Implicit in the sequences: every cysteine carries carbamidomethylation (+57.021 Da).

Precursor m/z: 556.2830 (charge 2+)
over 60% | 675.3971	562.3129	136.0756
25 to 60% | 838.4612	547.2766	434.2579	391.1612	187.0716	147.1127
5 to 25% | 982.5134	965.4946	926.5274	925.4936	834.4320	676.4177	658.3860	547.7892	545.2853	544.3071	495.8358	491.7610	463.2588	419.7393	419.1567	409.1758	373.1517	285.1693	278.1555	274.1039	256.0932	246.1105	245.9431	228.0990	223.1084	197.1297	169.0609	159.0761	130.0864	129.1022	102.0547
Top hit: EGSYIQRMK
Estimated confidence: 99%
Modified residues: none; Chemical formula: C47H78N14O15S; Monoisotopic mass: 1110.5492 Da; Mass error: +2.0 ppm; Matched intensity: 80%; Cleavages seen: 8 of 8; From protein: General vesicular transport factor p115 (USO1, O60763); Protein positions: 252-260; Taxon: Homo sapiens; Observed mass: 1110.551 Da; Order not shown by the fragments: none
Fragment annotation: {"102.0547": "a1", "129.1022": "y1-H2O", "130.0864": "y1-NH3", "136.0756": "Y immonium", "147.1127": "y1", "159.0761": "a2", "169.0609": "b2-H2O", "187.0716": "b2", "246.1105": "a3", "256.0932": "b3-H2O", "274.1039": "b3", "278.1555": "y2", "285.1693": "internal QR", "419.1567": "b4-H2O", "419.7393": "y6 2+", "434.2579": "y3", "491.7610": "y8 2+", "544.3071": "y4-H2O", "545.2853": "y4-NH3", "547.2766": "p-H2O 2+", "562.3129": "y4", "675.3971": "y5", "838.4612": "y6", "925.4936": "y7", "965.4946": "y8-NH3", "982.5134": "y8"}

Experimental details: The sample comes from Homo sapiens. Proteins were subjected to digestion with trypsin. Frag. method: HCD.